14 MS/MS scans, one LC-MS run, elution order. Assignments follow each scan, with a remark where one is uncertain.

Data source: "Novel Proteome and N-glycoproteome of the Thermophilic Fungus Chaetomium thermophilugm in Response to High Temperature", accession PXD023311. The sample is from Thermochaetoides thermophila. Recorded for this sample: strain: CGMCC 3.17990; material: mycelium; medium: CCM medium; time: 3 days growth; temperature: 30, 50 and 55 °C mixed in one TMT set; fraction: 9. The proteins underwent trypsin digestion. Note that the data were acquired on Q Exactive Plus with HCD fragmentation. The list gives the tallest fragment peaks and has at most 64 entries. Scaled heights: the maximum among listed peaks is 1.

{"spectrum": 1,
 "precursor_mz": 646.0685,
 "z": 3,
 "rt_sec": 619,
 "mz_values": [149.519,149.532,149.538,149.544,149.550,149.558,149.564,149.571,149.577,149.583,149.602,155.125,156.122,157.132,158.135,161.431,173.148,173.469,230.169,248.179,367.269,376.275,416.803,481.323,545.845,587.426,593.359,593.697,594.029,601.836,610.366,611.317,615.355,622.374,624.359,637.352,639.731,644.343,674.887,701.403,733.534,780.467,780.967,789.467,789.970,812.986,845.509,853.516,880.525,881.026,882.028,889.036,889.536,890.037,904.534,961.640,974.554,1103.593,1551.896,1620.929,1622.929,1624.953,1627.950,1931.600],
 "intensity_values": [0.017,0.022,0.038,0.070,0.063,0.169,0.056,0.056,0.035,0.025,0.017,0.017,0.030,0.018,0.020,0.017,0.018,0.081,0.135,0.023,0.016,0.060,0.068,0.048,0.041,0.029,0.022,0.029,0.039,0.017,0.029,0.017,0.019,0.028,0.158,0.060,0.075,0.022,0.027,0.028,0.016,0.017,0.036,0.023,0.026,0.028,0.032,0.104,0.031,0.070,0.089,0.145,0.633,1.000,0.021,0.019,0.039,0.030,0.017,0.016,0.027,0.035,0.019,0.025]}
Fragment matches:
376.275 y_1
733.534 y_2
367.269 y_2^2+
416.803 y_3^2+
961.640 y_4
481.323 y_4^2+
545.845 y_5^2+
610.366 y_6^2+
674.887 y_7^2+
587.426 b_1
845.509 b_3
974.554 b_4
1103.593 b_5
601.836 b_6^2+
780.467 b_7^2+
639.731 p-H2O^3+
230.169 whole tag
780.967 b_7^2+ M+1
Candidates:
* [TMT6plex]-K[TMT6plex]EEEEVK[TMT6plex]K[TMT6plex] via the M+1 peak: 0.90
PTMs: a TMT 6/10/11-plex tag on the N-terminus, a TMT 6/10/11-plex tag on K1, a TMT 6/10/11-plex tag on K7 and a TMT 6/10/11-plex tag on K8; Chemical formula: C75[13C]16H155N15[15N]4O25; Share of listed intensity explained: 17%; Cleavages seen: 7 of 7; Stretches of unproven order: none

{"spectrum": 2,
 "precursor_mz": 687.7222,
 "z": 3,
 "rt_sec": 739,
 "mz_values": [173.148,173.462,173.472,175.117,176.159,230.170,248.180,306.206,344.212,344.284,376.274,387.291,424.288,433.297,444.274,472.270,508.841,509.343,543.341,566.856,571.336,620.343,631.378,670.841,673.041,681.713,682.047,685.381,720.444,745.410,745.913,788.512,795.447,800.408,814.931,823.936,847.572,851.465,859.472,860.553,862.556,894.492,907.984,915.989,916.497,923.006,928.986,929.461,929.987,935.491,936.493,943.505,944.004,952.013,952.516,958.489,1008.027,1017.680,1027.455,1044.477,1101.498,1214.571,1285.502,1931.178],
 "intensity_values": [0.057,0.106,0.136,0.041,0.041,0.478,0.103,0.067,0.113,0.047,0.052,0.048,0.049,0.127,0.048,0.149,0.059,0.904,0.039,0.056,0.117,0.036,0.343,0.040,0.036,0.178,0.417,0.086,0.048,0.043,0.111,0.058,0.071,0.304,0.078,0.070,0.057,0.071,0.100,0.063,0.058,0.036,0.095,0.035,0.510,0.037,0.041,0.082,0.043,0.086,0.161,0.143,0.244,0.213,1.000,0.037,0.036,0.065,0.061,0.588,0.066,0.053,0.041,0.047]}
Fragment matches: nothing assigned
Candidates: not identified

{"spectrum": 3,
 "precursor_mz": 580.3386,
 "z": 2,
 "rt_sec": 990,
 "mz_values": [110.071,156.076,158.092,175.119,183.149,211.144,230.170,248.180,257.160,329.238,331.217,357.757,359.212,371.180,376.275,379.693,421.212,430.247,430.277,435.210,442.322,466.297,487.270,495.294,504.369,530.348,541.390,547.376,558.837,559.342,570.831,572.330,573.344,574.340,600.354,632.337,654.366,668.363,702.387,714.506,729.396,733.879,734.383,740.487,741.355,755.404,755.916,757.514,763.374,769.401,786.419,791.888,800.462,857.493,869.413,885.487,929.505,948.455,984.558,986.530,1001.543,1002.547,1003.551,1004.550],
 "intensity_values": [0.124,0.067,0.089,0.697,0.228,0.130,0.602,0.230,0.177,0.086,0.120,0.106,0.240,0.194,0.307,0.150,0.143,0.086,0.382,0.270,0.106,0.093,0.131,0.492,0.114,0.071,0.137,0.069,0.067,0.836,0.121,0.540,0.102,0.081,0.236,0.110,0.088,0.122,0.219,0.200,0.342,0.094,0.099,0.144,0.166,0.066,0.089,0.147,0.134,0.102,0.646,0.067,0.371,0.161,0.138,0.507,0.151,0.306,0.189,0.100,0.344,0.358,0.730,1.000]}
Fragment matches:
175.119 y_1
430.277 y_4
800.462 y_8
359.212 b_1
430.247 b_2
487.270 b_3
600.354 b_4
729.396 b_5
786.419 b_6
885.487 b_7
984.558 b_8
158.092 y_1-NH3
257.160 y_2-NH3
331.217 a_1
857.493 a_7
570.831 p-H2O^2+
230.170 whole tag
Candidates:
* [TMT6plex]-EAGLEGVVR via the M+1 peak: 0.99
PTMs: a TMT 6/10/11-plex tag on the N-terminus; Chemical formula: C47[13C]4H88N13[15N]O16; Share of listed intensity explained: 34%; Cleavages seen: 8 of 8; Stretches of unproven order: none

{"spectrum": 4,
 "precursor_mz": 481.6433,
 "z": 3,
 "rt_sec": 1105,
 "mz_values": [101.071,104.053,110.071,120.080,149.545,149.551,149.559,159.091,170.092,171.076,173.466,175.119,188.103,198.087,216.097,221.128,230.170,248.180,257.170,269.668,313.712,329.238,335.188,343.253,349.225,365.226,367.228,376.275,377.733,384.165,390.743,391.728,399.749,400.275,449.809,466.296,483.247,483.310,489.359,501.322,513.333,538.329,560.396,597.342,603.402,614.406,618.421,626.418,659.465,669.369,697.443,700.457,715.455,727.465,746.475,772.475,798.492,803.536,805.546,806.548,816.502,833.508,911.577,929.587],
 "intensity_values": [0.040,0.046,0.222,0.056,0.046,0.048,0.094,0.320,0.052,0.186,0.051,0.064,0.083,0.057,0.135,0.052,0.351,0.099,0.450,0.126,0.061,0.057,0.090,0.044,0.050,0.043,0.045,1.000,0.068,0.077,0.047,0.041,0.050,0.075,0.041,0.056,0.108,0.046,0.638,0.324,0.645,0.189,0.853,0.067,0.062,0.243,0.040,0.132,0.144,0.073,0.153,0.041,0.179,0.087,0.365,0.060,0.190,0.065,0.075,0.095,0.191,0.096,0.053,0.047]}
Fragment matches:
376.275 y_1
513.333 y_2
257.170 y_2^2+
626.418 y_3
313.712 y_3^2+
727.465 y_4
329.238 b_1
400.275 b_2
501.322 b_3
614.406 b_4
715.455 b_5
816.502 b_6
929.587 b_7
483.310 b_3-H2O
697.443 b_5-H2O
798.492 b_6-H2O
911.577 b_7-H2O
110.071 H immonium
230.170 whole tag
Candidates:
* [TMT6plex]-VATLTTLHK[TMT6plex] via the M+1 peak: 0.99
PTMs: a TMT 6/10/11-plex tag on the N-terminus and a TMT 6/10/11-plex tag on K9; Chemical formula: C60[13C]8H118N14[15N]2O17; Share of listed intensity explained: 47%; Cleavages seen: 8 of 8; Stretches of unproven order: none

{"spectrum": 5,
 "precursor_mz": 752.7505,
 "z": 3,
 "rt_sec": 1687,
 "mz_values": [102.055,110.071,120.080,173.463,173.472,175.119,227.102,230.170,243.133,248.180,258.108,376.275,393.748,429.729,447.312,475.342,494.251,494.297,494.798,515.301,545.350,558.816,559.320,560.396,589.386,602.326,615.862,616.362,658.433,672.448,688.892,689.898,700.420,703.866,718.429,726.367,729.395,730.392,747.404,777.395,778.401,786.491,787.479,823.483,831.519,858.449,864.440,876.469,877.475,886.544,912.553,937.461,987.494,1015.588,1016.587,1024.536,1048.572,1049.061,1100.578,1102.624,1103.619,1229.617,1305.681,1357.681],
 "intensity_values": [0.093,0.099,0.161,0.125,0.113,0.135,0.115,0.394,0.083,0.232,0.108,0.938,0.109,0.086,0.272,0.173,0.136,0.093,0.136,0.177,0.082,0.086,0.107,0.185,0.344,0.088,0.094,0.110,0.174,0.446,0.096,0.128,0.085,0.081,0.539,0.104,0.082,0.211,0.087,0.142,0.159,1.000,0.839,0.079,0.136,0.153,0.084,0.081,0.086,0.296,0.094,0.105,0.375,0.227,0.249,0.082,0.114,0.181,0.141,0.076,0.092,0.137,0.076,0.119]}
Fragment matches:
376.275 y_1
447.312 y_2
560.396 y_3
786.491 y_5
393.748 y_5^2+
515.301 b_3
730.392 b_5
858.449 b_6
987.494 b_7
1100.578 b_8
1229.617 b_9
1357.681 b_10
102.055 E immonium
230.170 whole tag
Candidates:
* [TMT6plex]-N[Deamidated]GISQQELEQLPEIAK[TMT6plex]: 0.98
PTMs: a TMT 6/10/11-plex tag on the N-terminus, deamidation on N1 and a TMT 6/10/11-plex tag on K16; Chemical formula: C93[13C]8H168N22[15N]2O33; Share of listed intensity explained: 36%; Cleavages seen: 11 of 15; Stretches of unproven order: N1-I3, S4-Q5, P12-E13

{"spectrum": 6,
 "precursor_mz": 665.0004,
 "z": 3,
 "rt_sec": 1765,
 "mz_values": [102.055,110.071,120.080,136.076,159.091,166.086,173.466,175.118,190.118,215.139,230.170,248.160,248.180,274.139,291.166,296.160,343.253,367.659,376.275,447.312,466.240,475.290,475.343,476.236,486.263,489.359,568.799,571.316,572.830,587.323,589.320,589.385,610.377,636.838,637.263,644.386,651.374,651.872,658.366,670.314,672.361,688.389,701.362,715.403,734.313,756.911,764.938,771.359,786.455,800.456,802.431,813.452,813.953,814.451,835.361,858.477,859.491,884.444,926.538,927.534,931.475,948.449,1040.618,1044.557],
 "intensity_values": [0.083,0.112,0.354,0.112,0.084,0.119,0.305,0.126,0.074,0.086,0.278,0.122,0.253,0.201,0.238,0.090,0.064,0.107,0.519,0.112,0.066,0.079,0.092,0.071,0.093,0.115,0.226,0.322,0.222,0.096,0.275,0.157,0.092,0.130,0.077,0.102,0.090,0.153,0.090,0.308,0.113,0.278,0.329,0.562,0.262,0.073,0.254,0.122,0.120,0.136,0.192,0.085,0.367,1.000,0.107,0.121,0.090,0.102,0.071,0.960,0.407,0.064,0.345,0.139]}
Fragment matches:
175.118 y_1
637.263 y_5
734.313 y_6
367.659 y_6^2+
835.361 y_7
948.449 y_8
476.236 b_2
589.320 b_3
688.389 b_4
802.431 b_5
931.475 b_6
1044.557 b_7
670.314 y_6-CH4SO
771.359 y_7-CH4SO
884.444 y_8-CH4SO
102.055 E immonium
230.170 whole tag
Candidates:
* [TMT6plex]-DMIVNELLTPGEM[Oxidation]ER via the M+1 peak: 0.99
PTMs: a TMT 6/10/11-plex tag on the N-terminus and oxidation on M13; Chemical formula: C81[13C]4H143N20[15N]O29S2; Share of listed intensity explained: 24%; Cleavages seen: 10 of 14; Stretches of unproven order: D1-M2, G11-E14

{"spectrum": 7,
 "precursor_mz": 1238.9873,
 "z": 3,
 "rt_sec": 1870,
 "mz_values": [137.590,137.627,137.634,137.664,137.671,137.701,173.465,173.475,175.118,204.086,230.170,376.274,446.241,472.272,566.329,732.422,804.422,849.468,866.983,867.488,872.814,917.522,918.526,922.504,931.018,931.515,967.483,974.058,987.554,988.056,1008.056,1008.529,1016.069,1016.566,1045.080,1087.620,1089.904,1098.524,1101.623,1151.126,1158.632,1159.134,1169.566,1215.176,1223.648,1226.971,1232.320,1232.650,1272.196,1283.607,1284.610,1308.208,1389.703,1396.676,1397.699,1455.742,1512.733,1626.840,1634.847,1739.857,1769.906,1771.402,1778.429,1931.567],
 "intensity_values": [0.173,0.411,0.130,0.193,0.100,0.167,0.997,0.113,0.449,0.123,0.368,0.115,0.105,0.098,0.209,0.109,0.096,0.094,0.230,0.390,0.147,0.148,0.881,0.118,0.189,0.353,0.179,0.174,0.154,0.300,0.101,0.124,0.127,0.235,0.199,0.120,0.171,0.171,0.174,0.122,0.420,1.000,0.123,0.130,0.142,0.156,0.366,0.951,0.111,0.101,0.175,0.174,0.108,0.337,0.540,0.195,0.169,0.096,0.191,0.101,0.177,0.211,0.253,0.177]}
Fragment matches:
175.118 y_1
804.422 y_7
967.483 y_8
1098.524 y_9
1169.566 y_10
1283.607 y_11
1396.676 y_12
1397.699 y_25^2+
446.241 b_2
918.526 b_4
566.329 b_6^2+
866.983 b_11^2+
931.018 b_12^2+
987.554 b_13^2+
1016.069 b_14^2+
1158.632 b_17^2+
1215.176 b_18^2+
1272.196 b_19^2+
922.504 b_12-NH3^2+
1232.320 p-NH3^3+
230.170 whole tag
867.488 b_11^2+ M+1
931.515 b_12^2+ M+1
988.056 b_13^2+ M+1
1016.566 b_14^2+ M+1
1159.134 b_17^2+ M+1
1232.650 p-NH3^3+ M+1
1284.610 y_11 M+1
Candidates:
* [TMT6plex]-TDK[TMT6plex]DGRPVYIEQLGGIDLNAMYNITTAER via the M+3 peak: 0.99
PTMs: a TMT 6/10/11-plex tag on the N-terminus and a TMT 6/10/11-plex tag on K3; Chemical formula: C156[13C]8H265N41[15N]2O52S; Share of listed intensity explained: 58%; Cleavages seen: 14 of 28; Stretches of unproven order: T1-D2, K3-D4, G5-R6, P7-E11, G15-D17, N23-E28

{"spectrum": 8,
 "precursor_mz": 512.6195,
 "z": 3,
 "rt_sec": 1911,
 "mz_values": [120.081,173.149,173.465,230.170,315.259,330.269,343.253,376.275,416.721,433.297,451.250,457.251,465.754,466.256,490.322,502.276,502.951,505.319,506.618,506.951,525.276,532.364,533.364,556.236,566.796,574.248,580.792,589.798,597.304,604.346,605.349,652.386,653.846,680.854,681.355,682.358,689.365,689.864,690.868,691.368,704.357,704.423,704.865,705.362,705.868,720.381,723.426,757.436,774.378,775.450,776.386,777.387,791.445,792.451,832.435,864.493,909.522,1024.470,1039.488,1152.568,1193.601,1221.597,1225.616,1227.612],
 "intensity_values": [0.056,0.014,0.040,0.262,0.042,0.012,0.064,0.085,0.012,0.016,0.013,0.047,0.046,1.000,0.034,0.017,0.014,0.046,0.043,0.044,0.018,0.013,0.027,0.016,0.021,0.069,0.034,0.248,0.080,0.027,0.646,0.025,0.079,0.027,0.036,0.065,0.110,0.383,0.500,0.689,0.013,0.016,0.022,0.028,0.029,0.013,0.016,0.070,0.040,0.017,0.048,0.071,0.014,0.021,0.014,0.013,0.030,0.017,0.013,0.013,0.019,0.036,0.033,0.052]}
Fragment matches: nothing assigned
Candidates: no reliable match

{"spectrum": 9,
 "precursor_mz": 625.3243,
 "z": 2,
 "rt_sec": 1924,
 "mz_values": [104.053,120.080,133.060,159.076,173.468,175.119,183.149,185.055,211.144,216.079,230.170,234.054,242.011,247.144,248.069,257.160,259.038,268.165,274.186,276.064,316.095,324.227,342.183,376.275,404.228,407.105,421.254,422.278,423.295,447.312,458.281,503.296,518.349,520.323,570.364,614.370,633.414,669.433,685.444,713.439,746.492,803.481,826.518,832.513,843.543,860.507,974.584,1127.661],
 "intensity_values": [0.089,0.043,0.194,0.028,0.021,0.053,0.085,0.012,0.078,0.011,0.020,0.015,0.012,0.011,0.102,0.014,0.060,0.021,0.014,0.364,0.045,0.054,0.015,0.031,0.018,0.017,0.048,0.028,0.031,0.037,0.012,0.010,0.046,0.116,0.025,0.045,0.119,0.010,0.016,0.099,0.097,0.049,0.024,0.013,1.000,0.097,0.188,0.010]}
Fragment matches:
175.119 y_1
274.186 y_2
421.254 y_3
520.323 y_4
746.492 y_6
843.543 y_7
422.278 y_7^2+
974.584 y_8
276.064 b_2
407.105 b_3
257.160 y_2-NH3
404.228 y_3-NH3
503.296 y_4-NH3
826.518 y_7-NH3
248.069 a_2
183.149 int(PL-CO)
211.144 int(PL)
247.144 int(VF)
324.227 int(PLI)
342.183 int(MPL)
423.295 int(PLIV)
570.364 int(PLIVF)
669.433 int(PLIVFV)
104.053 M immonium
120.080 F immonium
Candidates:
* DC[Carbamidomethyl]MPLIVFVR: 0.99
PTMs: carbamidomethylation on C2; Chemical formula: C56H92N14O14S2; Share of listed intensity explained: 71%; Cleavages seen: 7 of 9; Stretches of unproven order: D1-C2

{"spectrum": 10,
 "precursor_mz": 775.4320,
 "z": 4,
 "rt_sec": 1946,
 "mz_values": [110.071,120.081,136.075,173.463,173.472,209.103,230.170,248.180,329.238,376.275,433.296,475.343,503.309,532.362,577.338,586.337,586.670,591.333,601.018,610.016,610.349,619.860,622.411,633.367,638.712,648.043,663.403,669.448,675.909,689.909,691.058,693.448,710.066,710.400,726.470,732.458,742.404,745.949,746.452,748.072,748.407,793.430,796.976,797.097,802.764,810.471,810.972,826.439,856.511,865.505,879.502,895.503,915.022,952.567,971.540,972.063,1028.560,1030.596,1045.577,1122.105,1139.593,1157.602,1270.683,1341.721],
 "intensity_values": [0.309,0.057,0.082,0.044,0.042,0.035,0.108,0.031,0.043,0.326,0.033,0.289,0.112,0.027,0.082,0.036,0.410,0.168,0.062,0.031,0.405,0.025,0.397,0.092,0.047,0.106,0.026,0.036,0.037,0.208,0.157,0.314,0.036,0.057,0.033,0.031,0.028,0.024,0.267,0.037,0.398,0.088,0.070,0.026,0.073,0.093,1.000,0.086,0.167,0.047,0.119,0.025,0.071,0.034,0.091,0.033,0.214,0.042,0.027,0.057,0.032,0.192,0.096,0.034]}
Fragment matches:
376.275 y_1
475.343 y_2
622.411 y_3
693.448 y_4
856.511 y_5
971.540 y_6
1028.560 y_7
1157.602 y_8
1270.683 y_9
1341.721 y_10
329.238 b_1
591.333 b_3
503.309 b_5^2+
633.367 b_7^2+
689.909 b_8^2+
746.452 b_9^2+
810.972 b_10^2+
879.502 b_11^2+
586.670 b_11^3+
915.022 b_12^2+
610.349 b_12^3+
648.043 b_13^3+
691.058 b_14^3+
710.066 b_15^3+
1122.105 b_16^2+
748.407 b_16^3+
802.764 b_17^3+
826.439 b_18^3+
1139.593 y_8-H2O
209.103 int(HA)
110.071 H immonium
120.081 F immonium
136.075 Y immonium
230.170 whole tag
710.400 b_15^3+ M+1
Candidates:
* [TMT6plex]-VFN[Deamidated]GK[TMT6plex]PYLLEHAIEGDYAFVK[TMT6plex]: 0.98
PTMs: a TMT 6/10/11-plex tag on the N-terminus, deamidation on N3, a TMT 6/10/11-plex tag on K5 and a TMT 6/10/11-plex tag on K21; Chemical formula: C139[13C]12H227N28[15N]3O38; Share of listed intensity explained: 85%; Cleavages seen: 17 of 20; Stretches of unproven order: F2-N3, G4-K5, P6-Y7

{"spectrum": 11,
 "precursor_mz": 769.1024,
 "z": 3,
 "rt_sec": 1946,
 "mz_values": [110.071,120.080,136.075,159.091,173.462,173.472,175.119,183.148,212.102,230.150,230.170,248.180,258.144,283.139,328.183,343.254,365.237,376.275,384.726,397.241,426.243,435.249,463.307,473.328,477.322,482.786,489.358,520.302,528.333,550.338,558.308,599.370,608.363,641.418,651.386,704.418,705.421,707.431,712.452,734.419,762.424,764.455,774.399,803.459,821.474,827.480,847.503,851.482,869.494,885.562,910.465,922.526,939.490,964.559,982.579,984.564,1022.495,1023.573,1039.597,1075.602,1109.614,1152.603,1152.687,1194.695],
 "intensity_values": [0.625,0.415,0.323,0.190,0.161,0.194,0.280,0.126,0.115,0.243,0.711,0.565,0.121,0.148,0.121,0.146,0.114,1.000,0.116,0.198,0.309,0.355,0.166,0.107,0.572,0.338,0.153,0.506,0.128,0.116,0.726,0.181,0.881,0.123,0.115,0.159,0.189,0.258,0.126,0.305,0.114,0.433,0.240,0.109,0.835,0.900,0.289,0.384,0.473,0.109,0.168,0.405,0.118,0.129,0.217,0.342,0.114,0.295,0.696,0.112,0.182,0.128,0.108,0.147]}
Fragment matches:
175.119 y_1
734.419 y_6
847.503 y_7
984.564 y_8
1194.695 y_10
528.333 b_3
599.370 b_4
712.452 b_5
827.480 b_6
1109.614 b_9
397.241 b_2-H2O
283.139 int(PAN)
110.071 H immonium
120.080 F immonium
230.170 whole tag
Candidates:
* [TMT6plex]-ANIALDPANPLHITLPTFR via the M+2 peak: 0.70
* [TMT6plex]-ANIALDPAN[Deamidated]PLHITLPTFR via the M+1 peak: 0.20
The extra dalton could be deamidation or an isotope peak.

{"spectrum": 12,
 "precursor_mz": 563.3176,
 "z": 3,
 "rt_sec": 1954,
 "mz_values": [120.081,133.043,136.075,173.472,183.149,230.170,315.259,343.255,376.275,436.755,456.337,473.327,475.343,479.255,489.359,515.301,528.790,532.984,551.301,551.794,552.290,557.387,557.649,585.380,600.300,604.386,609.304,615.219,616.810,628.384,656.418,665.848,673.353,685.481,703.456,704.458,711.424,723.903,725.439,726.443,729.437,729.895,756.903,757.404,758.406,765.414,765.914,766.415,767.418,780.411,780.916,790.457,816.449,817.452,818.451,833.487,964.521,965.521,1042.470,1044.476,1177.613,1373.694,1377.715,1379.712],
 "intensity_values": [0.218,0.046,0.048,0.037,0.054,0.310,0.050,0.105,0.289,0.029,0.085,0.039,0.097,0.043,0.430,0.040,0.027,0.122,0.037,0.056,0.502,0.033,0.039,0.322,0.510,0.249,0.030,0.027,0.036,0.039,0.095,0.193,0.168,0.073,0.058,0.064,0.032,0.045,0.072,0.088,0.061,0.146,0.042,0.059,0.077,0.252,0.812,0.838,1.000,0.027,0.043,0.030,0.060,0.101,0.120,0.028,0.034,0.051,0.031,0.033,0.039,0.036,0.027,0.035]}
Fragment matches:
376.275 y_1
489.359 y_2
725.439 y_4
436.755 y_5^2+
552.290 y_7^2+
616.810 y_8^2+
673.353 y_9^2+
343.255 b_1
456.337 b_2
585.380 b_3
656.418 b_4
816.449 b_5
315.259 a_1
557.387 a_3
557.649 p-NH3^3+
120.081 F immonium
133.043 C(cam) immonium
230.170 whole tag
Candidates:
* [TMT6plex]-LLEAC[Carbamidomethyl]FVDLK[TMT6plex] + a sodium ion in place of a proton (+21.982 Da) (site open): 0.90

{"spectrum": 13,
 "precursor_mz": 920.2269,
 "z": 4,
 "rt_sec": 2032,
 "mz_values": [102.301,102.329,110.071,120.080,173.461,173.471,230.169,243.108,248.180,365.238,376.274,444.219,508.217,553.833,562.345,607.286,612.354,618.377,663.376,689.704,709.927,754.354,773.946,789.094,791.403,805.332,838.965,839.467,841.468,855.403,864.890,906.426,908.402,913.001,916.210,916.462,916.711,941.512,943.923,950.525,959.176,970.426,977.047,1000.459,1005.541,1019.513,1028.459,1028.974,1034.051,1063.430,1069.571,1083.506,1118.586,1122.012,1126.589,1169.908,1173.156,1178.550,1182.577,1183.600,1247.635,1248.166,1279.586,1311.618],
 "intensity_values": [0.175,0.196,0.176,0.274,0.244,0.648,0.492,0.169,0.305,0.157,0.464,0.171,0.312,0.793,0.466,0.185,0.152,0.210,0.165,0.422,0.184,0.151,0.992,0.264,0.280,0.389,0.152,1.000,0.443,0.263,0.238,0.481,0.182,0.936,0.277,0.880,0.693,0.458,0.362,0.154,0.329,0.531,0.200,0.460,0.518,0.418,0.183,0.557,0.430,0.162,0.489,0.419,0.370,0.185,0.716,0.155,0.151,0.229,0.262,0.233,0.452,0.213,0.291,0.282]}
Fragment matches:
508.217 y_4
607.286 y_5
754.354 y_6
855.403 y_7
970.426 y_8
1083.506 y_9
1182.577 y_10
1311.618 y_11
553.833 b_6^2+
773.946 b_10^2+
839.467 b_11^2+
913.001 b_12^2+
941.512 b_13^2+
1005.541 b_14^2+
1034.051 b_15^2+
1069.571 b_16^2+
1126.589 b_17^2+
444.219 y_4-CH4SO
791.403 y_7-CH4SO
906.426 y_8-CH4SO
1019.513 y_9-CH4SO
1118.586 y_10-CH4SO
243.108 int(GQG)
618.377 int(YK[TMT6plex]P)
120.080 F immonium
230.169 whole tag
Candidates:
* [TMT6plex]-VDAAYK[TMT6plex]PTLEMFGQGANIEVIDTFVGEM[Oxidation]R via the M+2 peak: 0.99
PTMs: a TMT 6/10/11-plex tag on the N-terminus, a TMT 6/10/11-plex tag on K6 and oxidation on M28; Chemical formula: C158[13C]8H261N37[15N]2O50S2; Share of listed intensity explained: 50%; Cleavages seen: 17 of 28; Stretches of unproven order: V1-K6, P7-E10, G26-R29

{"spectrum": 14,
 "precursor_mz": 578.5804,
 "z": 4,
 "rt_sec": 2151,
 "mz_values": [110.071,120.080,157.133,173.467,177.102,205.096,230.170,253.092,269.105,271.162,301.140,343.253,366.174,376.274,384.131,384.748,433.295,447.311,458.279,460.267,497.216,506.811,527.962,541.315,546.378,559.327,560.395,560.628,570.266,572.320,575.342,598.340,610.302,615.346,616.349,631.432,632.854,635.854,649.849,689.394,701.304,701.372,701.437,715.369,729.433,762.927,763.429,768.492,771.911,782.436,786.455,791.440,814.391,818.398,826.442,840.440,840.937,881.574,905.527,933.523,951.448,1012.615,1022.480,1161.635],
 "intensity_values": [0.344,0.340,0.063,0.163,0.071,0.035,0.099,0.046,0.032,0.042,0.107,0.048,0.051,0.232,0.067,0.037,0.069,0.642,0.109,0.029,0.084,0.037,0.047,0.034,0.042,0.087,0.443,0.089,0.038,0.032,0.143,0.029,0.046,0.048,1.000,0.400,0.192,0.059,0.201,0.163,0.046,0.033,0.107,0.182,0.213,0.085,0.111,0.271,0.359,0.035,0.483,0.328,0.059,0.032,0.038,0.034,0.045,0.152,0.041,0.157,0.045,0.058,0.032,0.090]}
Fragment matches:
376.274 y_1
447.311 y_2
560.395 y_3
631.432 y_4
768.492 y_5
384.748 y_5^2+
881.574 y_6
1012.615 y_7
506.811 y_7^2+
575.342 y_8^2+
632.854 y_9^2+
689.394 y_10^2+
762.927 y_11^2+
791.440 y_12^2+
527.962 y_12^3+
343.253 b_1
458.279 b_2
559.327 b_3
616.349 b_4
729.433 b_5
786.455 b_6
933.523 b_7
1161.635 b_9
649.849 b_10^2+
715.369 b_11^2+
771.911 b_12^2+
840.440 b_13^2+
560.628 b_13^3+
782.436 y_12-H2O^2+
541.315 b_3-H2O
598.340 b_4-H2O
701.437 a_5
905.527 a_7
177.102 int(GF-CO)
205.096 int(GF)
253.092 int(DH)
269.105 int(HM)
366.174 int(LDH)
384.131 int(DHM)
497.216 int(LDHM)
110.071 H immonium
120.080 F immonium
230.170 whole tag
763.429 y_11^2+ M+1
840.937 b_13^2+ M+1
Candidates:
* [TMT6plex]-IN[Deamidated]TGIGFLDHMLHALAK[TMT6plex] via the M+1 peak: 0.90
PTMs: a TMT 6/10/11-plex tag on the N-terminus, deamidation on N2 and a TMT 6/10/11-plex tag on K17; Chemical formula: C100[13C]8H174N24[15N]2O27S; Share of listed intensity explained: 88%; Cleavages seen: 16 of 16; Stretches of unproven order: none